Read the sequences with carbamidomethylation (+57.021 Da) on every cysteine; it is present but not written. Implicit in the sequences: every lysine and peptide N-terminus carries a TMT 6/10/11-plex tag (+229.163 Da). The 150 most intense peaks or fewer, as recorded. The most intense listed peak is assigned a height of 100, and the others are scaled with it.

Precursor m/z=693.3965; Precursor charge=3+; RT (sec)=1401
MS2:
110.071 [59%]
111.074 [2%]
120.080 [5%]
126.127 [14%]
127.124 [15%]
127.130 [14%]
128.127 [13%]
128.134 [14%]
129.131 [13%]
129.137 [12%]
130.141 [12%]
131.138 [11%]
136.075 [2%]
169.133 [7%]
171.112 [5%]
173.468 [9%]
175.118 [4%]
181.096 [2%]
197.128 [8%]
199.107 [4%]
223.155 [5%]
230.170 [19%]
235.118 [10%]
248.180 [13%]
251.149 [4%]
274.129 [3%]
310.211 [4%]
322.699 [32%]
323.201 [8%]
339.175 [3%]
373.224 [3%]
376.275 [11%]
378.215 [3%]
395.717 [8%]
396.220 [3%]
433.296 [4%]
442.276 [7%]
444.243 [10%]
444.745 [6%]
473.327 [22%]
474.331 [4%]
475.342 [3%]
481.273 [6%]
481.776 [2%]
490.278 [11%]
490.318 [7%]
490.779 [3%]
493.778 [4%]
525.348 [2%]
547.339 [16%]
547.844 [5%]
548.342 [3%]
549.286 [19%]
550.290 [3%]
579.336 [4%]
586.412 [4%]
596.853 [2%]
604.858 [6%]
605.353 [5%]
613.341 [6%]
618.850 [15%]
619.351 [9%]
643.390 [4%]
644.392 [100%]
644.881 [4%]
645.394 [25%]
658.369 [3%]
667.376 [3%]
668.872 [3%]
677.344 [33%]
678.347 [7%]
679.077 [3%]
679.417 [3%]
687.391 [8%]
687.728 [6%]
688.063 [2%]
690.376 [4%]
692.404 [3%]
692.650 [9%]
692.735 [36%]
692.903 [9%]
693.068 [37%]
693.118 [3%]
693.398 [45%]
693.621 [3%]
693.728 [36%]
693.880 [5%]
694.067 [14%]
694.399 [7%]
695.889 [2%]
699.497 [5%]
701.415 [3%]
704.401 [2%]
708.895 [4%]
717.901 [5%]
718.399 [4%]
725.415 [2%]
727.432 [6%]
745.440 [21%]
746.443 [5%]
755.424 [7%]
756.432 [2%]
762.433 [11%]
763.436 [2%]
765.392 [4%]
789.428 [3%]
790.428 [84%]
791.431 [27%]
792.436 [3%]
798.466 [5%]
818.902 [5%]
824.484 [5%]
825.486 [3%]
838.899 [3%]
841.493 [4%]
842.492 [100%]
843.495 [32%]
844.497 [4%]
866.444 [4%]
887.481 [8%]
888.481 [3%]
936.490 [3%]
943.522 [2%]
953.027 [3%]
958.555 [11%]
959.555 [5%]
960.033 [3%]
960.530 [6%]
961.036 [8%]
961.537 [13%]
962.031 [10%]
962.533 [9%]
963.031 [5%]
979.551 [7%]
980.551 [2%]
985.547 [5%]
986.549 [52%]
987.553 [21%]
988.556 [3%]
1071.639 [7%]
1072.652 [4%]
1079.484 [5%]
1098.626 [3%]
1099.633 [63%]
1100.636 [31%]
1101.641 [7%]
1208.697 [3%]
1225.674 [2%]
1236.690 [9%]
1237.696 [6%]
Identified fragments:
y1 +K	376.28
y2 +G	433.30
y3 +G	490.32
y4 +G	547.34
y5 +P	644.39
y5²⁺	322.70
y6 +T	745.44
y6²⁺	373.22
y7 +P	842.49
y8 +H	979.55
y8²⁺	490.28
y11²⁺ +PVL	644.88
b3 +GFD	549.29
b4 +Q	677.34
b5 +L	790.43
b6 +P	887.48
b7 +V	986.55
b8 +L	1099.63
b9 +H	1236.69
b9²⁺	618.85
b10²⁺ +P	667.38
b11²⁺ +T	717.90
y6-H2O	727.43
y7-H2O	824.48
y8-H2O	961.54
y8-H2O²⁺	481.27
b10-H2O²⁺	658.37
b11-H2O²⁺	708.90
a5	762.43
a7	958.56
a8	1071.64
a9	1208.70
precursor-H2O³⁺	687.39
precursor³⁺	693.40
internal PV-CO	169.13
internal PT-CO	171.11
internal PT-H2O	181.10
internal PV	197.13
internal PT	199.11
internal LH-CO	223.16
internal HP	235.12
internal LH	251.15
internal LPV	310.21
Imm-H	110.07
Imm-F	120.08
intact tag	230.17
tag reporter	126.13
tag reporter	127.12
tag reporter	127.13
tag reporter	128.13
tag reporter	128.13
tag reporter	129.13
tag reporter	129.14
tag reporter	130.14
tag reporter	131.14
Imm-H isotope	111.07
y5²⁺ isotope	323.20
y8-H2O²⁺ isotope	481.78
y8²⁺ isotope	490.78
y4 isotope	548.34
b3 isotope	550.29
b9²⁺ isotope	619.35
y5 isotope	645.39
b4 isotope	678.35
precursor-H2O³⁺ isotope	687.73
precursor-H2O³⁺ 2nd isotope	688.06
precursor³⁺ isotope	693.73
precursor³⁺ 2nd isotope	694.07
precursor³⁺ 3rd isotope	694.40
b11²⁺ isotope	718.40
y6 isotope	746.44
a5 isotope	763.44
b5 isotope	791.43
b5 2nd isotope	792.44
y7-H2O isotope	825.49
y7 isotope	843.50
y7 2nd isotope	844.50
b6 isotope	888.48
a7 isotope	959.56
y8-H2O isotope	962.53
y8 isotope	980.55
b7 isotope	987.55
b7 2nd isotope	988.56
b8 isotope	1100.64
b8 2nd isotope	1101.64
b9 isotope	1237.70
Likeliest peptide: GFDQLPVLHPTPGGGK - 0.99
Mods: only the fixed ones; Formula: C90[13C]8H154N22[15N]2O25; Theoretical neutral mass: 2077.1726 Da; Error: -2.4 ppm; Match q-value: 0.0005; Protein match: Cystathionine beta-synthase (CTHT_0022050, G0S402); Protein positions: 399-414; Species: Chaetomium thermophilum; Precursor neutral mass: 2077.168 Da

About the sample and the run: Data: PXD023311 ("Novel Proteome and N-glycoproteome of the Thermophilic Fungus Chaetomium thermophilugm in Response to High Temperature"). Sample origin: Thermochaetoides thermophila. Conditions of this sample: strain: CGMCC 3.17990; material: mycelium; medium: CCM medium; time: 3 days growth; temperature: 30, 50 and 55 °C mixed in one TMT set; fraction: 16. The proteins were cleaved with trypsin. Instrument: Q Exactive Plus (fragmentation by HCD).